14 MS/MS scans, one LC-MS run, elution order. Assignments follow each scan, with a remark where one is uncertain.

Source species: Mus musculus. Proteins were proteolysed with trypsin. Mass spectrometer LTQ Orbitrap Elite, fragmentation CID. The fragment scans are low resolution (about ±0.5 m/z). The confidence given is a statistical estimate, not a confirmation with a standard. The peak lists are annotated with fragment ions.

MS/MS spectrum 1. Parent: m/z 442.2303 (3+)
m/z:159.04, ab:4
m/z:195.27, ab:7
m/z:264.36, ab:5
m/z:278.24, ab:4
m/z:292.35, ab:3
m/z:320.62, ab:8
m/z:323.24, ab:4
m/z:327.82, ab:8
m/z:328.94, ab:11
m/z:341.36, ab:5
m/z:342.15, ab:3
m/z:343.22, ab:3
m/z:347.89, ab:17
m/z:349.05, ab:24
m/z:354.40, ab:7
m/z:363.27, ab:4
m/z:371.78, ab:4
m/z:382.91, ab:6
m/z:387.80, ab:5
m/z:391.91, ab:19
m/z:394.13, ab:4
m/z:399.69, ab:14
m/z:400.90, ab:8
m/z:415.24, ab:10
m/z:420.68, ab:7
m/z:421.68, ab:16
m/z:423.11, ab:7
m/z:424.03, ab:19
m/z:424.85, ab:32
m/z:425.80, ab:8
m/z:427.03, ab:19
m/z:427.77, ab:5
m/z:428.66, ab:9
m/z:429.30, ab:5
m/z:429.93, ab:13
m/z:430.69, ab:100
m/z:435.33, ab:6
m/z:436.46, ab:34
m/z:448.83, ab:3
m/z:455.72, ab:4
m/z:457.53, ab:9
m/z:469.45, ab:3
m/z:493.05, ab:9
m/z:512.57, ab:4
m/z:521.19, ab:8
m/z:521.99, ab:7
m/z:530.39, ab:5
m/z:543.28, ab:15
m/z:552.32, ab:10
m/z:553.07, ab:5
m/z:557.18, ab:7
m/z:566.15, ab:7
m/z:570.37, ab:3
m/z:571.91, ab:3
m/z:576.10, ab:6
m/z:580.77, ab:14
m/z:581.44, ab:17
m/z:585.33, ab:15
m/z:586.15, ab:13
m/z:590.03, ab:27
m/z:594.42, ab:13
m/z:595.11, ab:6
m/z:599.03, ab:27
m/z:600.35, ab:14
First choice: unknown

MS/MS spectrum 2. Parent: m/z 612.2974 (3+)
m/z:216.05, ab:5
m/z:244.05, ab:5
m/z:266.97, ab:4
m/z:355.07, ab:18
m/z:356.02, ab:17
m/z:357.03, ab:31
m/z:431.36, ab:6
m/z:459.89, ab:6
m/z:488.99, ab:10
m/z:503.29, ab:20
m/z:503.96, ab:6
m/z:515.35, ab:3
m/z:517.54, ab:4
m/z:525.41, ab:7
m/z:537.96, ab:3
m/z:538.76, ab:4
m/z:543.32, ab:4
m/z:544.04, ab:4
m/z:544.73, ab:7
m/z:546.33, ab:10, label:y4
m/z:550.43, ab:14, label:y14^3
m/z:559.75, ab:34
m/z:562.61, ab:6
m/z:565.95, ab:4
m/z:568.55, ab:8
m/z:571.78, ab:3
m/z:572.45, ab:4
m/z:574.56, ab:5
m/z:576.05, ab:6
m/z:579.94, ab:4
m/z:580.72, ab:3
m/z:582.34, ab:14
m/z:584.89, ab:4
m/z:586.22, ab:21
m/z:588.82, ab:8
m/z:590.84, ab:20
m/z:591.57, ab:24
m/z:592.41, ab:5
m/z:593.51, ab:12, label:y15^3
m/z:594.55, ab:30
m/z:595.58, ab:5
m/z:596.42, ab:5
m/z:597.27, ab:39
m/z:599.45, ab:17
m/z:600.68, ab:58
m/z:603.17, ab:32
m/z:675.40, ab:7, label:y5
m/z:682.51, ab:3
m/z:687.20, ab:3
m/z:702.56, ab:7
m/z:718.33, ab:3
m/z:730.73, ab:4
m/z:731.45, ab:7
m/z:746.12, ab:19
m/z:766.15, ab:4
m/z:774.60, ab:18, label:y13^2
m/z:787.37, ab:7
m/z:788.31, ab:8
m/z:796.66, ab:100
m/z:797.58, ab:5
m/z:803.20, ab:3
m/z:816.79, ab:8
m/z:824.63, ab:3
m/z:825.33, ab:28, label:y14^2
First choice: GETSGRVDDNEETIK(+57.02)K
Confidence in the match: unlikely
Alternatives: (+57.02)-GETSGRVDDNEETIKK - unlikely; GE(+57.02)TSGRVDDNEETIKK - unlikely
Same sequence; the site is what is uncertain.

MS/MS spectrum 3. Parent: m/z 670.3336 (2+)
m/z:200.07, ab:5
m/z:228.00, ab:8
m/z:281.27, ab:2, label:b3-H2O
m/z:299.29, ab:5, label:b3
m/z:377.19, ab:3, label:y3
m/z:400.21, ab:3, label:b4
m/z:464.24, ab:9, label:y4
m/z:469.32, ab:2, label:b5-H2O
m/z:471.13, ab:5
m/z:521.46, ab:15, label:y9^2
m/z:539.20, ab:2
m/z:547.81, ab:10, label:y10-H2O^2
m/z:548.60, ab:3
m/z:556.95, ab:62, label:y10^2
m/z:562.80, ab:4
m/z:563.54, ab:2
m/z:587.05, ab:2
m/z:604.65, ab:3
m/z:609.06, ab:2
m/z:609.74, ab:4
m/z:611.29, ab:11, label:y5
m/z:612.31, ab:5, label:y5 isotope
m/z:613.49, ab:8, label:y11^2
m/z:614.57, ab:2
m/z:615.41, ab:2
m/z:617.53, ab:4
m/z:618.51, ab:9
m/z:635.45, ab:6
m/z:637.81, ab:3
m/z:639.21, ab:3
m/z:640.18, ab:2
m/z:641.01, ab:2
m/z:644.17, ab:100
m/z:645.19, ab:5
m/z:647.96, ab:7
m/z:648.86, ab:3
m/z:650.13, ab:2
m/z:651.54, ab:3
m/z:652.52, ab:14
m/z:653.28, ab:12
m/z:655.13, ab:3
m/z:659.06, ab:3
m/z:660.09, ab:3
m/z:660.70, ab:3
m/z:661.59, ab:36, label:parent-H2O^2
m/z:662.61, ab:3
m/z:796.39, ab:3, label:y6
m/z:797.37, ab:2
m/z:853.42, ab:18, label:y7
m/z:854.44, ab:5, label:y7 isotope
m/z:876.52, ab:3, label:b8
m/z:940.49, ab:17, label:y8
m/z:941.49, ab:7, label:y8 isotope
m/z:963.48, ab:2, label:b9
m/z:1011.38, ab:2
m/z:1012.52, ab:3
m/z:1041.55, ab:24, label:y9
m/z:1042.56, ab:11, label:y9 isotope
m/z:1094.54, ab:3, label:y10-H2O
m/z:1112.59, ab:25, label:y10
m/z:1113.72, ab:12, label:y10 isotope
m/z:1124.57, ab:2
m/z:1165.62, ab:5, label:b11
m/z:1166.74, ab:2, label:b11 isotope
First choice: NIATSGK(+57.02)FSSDR
Confidence in the match: probable
Alternatives: n/a
Theoretical neutral mass: 1338.6528 Da; Residues whose order the peaks leave open: S10-D11

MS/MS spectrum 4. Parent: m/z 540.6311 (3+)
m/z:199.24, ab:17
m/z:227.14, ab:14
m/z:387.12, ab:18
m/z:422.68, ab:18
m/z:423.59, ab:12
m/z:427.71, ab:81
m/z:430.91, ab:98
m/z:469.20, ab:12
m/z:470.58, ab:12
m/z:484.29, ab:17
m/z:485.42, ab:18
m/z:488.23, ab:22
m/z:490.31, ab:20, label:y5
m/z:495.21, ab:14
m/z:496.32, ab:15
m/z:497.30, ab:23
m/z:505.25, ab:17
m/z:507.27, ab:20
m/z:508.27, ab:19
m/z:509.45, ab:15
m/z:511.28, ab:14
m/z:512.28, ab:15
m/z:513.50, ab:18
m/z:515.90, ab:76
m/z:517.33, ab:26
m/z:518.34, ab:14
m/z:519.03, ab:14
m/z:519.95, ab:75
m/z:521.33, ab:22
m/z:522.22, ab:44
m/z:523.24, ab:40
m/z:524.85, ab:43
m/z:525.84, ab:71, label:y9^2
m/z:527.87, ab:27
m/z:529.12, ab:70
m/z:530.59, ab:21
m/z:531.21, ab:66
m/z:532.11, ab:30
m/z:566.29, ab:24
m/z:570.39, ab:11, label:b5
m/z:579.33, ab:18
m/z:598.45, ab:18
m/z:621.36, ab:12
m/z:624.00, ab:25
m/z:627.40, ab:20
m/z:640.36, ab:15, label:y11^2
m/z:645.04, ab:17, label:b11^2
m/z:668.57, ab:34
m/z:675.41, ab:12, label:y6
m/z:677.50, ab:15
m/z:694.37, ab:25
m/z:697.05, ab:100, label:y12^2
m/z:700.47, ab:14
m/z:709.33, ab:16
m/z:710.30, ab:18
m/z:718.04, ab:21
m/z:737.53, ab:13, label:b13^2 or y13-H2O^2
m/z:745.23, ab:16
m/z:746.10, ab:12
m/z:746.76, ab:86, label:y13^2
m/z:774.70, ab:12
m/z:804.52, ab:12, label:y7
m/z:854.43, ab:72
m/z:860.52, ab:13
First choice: KVINDFVEK(+57.02)GTQGK
Confidence in the match: unlikely
Alternatives: n/a

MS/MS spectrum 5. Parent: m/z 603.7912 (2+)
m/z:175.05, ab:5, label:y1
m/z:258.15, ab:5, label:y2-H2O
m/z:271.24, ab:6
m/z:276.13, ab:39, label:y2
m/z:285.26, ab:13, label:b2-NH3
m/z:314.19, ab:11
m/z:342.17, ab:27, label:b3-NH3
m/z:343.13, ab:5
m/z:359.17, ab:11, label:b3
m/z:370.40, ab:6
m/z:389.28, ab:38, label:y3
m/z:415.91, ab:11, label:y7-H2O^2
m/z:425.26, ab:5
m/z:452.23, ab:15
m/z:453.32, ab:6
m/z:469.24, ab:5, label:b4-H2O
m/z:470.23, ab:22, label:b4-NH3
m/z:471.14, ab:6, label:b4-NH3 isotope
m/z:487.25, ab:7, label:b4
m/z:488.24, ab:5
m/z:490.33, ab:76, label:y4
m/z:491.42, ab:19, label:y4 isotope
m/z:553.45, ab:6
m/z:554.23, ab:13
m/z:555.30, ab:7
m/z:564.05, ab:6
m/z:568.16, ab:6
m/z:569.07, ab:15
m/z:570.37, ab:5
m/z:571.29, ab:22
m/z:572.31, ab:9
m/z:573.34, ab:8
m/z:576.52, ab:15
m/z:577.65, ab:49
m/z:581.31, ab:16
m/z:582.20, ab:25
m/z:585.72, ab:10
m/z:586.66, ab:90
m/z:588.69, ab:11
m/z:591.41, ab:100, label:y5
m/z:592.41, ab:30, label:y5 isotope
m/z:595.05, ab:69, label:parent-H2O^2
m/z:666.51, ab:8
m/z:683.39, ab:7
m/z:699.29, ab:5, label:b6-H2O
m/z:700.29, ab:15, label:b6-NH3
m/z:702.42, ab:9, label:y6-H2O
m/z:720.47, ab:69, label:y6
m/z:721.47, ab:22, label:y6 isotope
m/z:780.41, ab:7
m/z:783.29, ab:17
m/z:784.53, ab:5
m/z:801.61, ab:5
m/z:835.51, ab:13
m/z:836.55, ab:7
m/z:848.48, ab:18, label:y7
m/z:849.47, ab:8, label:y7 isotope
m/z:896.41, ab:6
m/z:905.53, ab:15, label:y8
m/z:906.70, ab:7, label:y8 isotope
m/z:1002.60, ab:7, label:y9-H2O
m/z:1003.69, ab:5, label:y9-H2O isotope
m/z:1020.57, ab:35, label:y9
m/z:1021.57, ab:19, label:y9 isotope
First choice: WN(+0.98)GQETTLTR
Confidence in the match: confident
Alternatives: n/a
Theoretical neutral mass: 1205.5677 Da; Residues whose order the peaks leave open: none

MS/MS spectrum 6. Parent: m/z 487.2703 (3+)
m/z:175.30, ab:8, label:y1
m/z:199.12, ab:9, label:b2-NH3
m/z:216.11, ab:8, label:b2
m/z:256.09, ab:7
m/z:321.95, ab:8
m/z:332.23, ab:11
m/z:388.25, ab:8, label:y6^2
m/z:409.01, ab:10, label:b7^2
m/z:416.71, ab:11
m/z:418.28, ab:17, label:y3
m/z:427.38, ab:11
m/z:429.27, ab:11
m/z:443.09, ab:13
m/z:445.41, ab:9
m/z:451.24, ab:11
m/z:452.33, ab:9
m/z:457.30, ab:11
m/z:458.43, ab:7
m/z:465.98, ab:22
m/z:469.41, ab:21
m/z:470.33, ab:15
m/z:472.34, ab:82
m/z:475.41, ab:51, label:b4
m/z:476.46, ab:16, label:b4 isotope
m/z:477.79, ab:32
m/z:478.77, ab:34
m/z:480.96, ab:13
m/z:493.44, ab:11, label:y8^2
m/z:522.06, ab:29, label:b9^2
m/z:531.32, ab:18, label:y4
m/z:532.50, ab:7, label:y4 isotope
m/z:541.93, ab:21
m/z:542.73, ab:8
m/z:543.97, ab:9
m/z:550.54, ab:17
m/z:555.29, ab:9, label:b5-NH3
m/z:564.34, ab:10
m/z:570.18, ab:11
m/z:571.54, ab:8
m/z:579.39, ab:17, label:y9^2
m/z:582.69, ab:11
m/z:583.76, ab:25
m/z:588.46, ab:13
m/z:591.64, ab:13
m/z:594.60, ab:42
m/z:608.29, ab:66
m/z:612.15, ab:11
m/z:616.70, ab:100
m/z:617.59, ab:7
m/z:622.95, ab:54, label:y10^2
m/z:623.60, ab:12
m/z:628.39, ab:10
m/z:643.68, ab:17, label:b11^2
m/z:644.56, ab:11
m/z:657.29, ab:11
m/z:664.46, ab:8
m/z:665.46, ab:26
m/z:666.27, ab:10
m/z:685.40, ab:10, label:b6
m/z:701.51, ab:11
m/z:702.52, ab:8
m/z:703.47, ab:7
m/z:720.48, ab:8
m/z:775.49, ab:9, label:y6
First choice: SKSD(+57.02)PIMLLKDR
Confidence in the match: unlikely
Alternatives: SKSDPIMLLK(+57.02)DR - unlikely; SKSDPIMLLKD(+57.02)R - unlikely
Same sequence; the site is what is uncertain.

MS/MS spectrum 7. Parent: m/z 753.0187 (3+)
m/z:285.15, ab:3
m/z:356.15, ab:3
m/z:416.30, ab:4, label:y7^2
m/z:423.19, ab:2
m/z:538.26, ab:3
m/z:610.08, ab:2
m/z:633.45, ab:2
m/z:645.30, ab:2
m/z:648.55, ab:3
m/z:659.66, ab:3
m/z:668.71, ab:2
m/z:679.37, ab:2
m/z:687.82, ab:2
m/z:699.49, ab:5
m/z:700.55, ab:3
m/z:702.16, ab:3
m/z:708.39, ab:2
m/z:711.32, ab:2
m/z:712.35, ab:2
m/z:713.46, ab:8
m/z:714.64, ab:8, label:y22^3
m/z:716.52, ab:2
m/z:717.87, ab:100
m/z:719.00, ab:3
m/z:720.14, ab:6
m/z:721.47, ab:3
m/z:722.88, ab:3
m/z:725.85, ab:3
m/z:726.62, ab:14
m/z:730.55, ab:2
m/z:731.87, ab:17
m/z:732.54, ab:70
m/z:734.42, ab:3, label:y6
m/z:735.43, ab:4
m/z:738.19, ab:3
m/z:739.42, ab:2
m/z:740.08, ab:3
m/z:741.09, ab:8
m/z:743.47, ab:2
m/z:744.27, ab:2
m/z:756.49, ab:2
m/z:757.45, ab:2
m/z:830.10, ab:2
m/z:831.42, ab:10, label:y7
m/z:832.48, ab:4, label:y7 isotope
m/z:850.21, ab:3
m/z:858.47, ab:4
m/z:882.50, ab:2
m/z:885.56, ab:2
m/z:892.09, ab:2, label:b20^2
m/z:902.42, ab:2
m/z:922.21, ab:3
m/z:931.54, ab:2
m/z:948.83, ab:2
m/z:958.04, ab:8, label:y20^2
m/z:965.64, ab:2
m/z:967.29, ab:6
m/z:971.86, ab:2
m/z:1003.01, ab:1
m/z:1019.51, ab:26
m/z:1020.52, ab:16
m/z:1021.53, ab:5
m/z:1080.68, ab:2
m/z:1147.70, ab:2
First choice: DKVPSAGGGIGDGGQ(+0.98)EPTTGNWR
Confidence in the match: possible
Alternatives: DKVPSAGGGIGDGGQEPTTGNWR picked at isotope +1 - unlikely; DKVPSAGGGIGDGGQEPTTGN(+0.98)WR - unlikely

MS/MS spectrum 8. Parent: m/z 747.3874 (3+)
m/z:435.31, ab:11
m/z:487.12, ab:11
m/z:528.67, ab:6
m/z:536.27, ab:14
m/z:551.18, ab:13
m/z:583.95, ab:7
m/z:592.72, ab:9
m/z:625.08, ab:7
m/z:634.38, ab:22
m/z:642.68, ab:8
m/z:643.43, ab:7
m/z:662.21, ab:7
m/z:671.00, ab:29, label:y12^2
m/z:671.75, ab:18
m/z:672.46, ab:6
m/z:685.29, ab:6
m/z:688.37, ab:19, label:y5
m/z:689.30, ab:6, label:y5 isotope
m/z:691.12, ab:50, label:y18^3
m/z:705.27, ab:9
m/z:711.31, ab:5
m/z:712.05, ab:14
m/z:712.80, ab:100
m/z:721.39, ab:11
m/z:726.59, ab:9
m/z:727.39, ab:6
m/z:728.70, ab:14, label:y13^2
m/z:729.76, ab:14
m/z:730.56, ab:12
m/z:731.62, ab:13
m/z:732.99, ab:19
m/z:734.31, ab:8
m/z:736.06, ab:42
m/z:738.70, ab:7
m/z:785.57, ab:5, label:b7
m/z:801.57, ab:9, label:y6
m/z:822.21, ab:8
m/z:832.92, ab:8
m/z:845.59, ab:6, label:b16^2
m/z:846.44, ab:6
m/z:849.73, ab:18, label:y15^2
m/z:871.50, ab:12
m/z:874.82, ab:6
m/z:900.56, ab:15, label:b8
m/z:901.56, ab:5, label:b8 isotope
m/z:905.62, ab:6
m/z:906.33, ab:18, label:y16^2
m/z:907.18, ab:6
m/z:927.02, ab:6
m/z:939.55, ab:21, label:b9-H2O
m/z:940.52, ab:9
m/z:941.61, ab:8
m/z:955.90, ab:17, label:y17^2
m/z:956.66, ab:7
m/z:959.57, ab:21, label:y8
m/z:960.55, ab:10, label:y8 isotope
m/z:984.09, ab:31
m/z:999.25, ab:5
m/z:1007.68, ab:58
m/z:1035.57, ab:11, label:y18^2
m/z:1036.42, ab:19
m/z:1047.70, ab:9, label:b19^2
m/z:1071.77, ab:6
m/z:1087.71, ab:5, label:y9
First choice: AVC(+57.02)VLK(+57.02)GDGPVQGTIHFEQK
Confidence in the match: unlikely
Alternatives: AVC(+57.02)VLKGD(+57.02)GPVQGTIHFEQK - unlikely; (+57.02)-AVC(+57.02)VLKGDGPVQGTIHFEQK - unlikely
Same sequence; the site is what is uncertain.

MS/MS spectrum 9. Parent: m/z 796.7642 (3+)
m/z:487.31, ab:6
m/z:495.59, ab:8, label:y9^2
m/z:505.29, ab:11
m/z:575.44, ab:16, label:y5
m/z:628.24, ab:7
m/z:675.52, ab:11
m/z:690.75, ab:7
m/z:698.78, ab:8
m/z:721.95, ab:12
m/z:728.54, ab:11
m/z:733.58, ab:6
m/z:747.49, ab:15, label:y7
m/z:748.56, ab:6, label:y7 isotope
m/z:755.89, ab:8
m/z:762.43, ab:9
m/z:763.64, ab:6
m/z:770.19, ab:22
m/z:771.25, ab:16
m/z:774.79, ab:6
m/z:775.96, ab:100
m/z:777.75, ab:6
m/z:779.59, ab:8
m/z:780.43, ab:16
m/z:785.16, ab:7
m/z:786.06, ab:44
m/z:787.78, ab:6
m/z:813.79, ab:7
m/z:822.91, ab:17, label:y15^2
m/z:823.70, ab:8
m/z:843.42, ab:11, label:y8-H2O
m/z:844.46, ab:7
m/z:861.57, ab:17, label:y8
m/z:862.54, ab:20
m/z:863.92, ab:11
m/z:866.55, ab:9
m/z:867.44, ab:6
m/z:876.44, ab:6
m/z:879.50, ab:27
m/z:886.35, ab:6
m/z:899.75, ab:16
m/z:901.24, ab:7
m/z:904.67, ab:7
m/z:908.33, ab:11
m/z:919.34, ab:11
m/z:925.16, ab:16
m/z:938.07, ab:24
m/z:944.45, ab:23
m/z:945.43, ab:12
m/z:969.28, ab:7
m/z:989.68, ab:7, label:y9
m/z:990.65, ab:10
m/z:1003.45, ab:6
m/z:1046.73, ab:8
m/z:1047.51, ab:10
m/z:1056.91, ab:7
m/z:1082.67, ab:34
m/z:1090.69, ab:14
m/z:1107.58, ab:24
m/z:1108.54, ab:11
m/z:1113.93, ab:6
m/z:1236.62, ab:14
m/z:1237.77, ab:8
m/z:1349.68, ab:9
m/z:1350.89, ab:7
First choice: Q(-17.03)VASM(+15.99)TKPTTIIEKNGDTITIK
Confidence in the match: unlikely
Alternatives: n/a

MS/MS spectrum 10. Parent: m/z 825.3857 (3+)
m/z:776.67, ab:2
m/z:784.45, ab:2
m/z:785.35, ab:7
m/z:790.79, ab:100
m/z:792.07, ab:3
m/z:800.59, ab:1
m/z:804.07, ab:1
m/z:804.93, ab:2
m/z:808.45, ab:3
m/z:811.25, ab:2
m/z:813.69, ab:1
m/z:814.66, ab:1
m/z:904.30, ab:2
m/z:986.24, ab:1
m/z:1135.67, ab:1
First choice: unknown

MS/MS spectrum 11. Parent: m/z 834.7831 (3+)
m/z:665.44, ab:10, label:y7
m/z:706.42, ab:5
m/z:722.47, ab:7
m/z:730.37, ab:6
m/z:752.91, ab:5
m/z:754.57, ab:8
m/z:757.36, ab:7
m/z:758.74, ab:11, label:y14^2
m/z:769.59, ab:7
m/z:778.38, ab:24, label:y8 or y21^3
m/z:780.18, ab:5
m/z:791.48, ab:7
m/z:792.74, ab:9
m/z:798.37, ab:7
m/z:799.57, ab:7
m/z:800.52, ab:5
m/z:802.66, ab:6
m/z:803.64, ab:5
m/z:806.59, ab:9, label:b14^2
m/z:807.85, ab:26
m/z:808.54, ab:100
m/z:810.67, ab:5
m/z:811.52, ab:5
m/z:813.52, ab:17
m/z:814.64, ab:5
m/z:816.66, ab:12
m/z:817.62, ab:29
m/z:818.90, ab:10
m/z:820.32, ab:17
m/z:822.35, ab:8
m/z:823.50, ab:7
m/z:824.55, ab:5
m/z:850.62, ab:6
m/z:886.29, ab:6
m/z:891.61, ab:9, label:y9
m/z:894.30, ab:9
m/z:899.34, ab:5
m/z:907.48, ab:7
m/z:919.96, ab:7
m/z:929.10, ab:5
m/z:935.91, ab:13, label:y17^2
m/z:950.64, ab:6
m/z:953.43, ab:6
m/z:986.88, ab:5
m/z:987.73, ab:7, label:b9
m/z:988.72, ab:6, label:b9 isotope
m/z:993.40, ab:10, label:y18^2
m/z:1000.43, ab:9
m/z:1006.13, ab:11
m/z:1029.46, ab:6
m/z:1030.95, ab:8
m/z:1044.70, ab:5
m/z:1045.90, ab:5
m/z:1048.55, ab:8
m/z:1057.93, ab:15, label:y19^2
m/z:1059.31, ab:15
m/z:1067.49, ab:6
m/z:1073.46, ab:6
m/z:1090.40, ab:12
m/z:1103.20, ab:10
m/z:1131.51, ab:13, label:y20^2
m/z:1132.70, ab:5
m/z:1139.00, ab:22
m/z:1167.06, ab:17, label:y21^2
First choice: GIAFEDVRVPK(+57.02)ENVLIGEGAGFK
Confidence in the match: possible
Alternatives: GIAFEDVRVPKE(+57.02)NVLIGEGAGFK - unlikely
Same sequence; the site is what is uncertain.

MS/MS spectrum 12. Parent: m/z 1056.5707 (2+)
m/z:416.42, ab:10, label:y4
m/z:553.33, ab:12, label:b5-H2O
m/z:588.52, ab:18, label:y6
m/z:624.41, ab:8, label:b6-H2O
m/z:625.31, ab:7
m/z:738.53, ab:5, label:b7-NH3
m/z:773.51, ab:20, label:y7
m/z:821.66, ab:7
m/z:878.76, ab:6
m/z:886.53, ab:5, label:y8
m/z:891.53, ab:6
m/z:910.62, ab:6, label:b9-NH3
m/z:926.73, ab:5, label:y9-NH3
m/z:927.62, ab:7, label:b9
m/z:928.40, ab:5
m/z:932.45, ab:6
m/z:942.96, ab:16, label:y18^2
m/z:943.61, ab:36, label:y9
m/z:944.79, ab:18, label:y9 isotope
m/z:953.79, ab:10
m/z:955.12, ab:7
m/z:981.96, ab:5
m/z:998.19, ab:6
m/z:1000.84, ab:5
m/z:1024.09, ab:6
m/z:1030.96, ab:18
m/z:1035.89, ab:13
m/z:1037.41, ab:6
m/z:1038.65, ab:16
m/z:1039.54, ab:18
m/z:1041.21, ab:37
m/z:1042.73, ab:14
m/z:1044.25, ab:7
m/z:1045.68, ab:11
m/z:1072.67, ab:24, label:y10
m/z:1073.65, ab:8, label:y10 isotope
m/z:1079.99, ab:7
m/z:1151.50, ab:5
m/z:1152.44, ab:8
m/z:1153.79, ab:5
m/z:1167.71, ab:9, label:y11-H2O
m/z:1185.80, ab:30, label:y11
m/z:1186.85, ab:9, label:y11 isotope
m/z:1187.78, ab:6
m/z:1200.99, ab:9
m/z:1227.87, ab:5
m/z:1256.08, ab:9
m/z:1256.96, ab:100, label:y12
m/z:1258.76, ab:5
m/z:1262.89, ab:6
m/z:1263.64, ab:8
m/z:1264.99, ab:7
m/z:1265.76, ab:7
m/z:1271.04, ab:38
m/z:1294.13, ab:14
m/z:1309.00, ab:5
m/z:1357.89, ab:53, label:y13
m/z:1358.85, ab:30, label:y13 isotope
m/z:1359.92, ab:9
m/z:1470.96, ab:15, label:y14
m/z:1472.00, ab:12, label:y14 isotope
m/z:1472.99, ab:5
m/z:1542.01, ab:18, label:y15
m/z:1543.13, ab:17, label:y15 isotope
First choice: EVENVAITALEGLK(+57.02)GDLAGR
Confidence in the match: likely
Alternatives: EVENVAITALEGLKGD(+57.02)LAGR - unlikely
Same sequence; the site is what is uncertain.

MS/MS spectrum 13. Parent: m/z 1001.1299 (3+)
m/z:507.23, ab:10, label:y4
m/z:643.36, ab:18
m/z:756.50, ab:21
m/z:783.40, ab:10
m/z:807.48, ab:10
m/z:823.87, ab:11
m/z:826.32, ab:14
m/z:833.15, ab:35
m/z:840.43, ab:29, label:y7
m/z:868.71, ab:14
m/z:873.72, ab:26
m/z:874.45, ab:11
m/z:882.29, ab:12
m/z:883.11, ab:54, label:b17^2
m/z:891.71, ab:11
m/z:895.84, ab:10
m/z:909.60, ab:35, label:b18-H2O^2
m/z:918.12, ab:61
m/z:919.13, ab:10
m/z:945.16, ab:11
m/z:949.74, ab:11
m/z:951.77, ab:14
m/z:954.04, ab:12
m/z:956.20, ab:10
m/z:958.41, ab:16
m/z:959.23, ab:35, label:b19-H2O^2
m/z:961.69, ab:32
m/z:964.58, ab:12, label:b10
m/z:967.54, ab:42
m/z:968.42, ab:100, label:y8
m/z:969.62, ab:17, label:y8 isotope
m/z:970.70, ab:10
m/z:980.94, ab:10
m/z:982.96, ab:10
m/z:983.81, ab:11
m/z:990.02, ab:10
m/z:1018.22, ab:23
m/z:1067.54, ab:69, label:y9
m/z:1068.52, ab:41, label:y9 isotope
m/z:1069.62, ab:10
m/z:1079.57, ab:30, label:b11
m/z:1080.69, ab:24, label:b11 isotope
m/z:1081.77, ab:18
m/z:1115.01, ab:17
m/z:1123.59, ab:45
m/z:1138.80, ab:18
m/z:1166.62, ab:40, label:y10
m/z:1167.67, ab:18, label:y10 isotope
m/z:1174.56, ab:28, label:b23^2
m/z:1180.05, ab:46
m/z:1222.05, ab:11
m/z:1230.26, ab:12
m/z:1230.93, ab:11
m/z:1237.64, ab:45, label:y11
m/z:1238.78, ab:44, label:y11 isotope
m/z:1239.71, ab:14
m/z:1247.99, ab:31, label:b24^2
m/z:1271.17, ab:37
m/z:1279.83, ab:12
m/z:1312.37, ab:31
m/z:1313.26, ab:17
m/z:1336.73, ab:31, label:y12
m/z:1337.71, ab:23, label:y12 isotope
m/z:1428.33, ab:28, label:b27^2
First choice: TGNPSHIGSIDPN(+0.98)C(+57.02)DVVAVVQDAFEC(+57.02)AK
Confidence in the match: possible
Alternatives: TGNPSHIGSIDPNC(+57.02)DVVAVVQDAFEC(+57.02)AK picked at isotope +1 - unlikely; TGNPSHIGSIDPNC(+57.02)DVVAVVQ(+0.98)DAFEC(+57.02)AK - unlikely; TGN(+0.98)PSHIGSIDPNC(+57.02)DVVAVVQDAFEC(+57.02)AK - unlikely

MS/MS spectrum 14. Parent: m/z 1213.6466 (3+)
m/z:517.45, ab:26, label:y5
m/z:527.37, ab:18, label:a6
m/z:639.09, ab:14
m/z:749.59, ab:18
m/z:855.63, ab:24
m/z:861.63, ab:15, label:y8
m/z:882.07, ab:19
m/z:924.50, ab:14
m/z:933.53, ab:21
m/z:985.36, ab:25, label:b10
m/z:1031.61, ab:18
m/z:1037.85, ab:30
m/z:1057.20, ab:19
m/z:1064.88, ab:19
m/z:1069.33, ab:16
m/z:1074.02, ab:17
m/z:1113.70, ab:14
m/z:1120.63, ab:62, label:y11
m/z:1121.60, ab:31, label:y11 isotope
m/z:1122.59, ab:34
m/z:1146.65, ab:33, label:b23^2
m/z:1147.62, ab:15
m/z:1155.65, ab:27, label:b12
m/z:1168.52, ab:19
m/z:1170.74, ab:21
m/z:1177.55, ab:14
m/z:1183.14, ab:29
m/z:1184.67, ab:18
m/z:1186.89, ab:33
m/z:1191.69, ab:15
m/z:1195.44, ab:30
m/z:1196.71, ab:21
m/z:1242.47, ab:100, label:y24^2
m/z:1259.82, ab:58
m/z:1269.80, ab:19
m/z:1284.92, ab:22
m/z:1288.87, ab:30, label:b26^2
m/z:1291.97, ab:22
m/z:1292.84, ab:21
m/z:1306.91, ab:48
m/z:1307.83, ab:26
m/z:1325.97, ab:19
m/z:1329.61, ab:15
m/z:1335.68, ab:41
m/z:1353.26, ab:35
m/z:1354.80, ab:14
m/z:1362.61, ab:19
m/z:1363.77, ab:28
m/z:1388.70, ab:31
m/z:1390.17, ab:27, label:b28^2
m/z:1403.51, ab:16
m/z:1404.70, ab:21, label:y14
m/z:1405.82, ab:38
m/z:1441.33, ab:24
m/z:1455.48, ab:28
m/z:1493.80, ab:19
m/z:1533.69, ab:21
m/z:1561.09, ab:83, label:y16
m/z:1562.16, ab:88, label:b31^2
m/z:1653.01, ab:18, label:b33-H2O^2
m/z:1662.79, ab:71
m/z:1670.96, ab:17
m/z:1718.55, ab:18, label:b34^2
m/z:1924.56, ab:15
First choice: LIASVADDEAAVPNNK(+58.01)ITVVGVGQVGMAC(+57.02)AISILGK
Confidence in the match: unlikely
Alternatives: n/a